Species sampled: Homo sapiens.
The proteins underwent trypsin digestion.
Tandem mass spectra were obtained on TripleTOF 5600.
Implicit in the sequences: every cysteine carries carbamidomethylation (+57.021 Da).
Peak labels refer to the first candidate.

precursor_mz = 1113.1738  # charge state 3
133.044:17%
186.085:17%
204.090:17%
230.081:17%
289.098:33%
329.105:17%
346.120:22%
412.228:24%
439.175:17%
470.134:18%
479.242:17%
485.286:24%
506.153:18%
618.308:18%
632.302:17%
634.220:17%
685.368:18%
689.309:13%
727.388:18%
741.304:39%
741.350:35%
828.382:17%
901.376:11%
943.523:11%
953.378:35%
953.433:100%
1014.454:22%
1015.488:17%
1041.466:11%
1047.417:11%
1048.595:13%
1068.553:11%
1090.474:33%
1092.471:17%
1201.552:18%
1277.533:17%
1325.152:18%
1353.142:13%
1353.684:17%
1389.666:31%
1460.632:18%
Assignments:
  741.304 y5
  1090.474 y8 +HPD
  1460.632 y11 +ALW
  289.098 b2 +CQ
  346.120 b3 +G
  506.153 b4 +C
  901.376 b8
  1014.454 b9 +L
  133.044 a1
Likeliest peptide: CQGCQGPILDNYISALSALWHPDCFVCR
Assignment confidence: 90%
Formula: C144H217N41O43S4
Monoisotopic mass: 3336.4937 Da
Precursor error: +1.8 ppm
Backbone bonds with an ion: 8 of 27
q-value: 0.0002
Protein's organism: Homo sapiens
Order taken from the database: C1-Q2, Q5-I8, D10-S17, A18-W20, H21-D23, C24-R28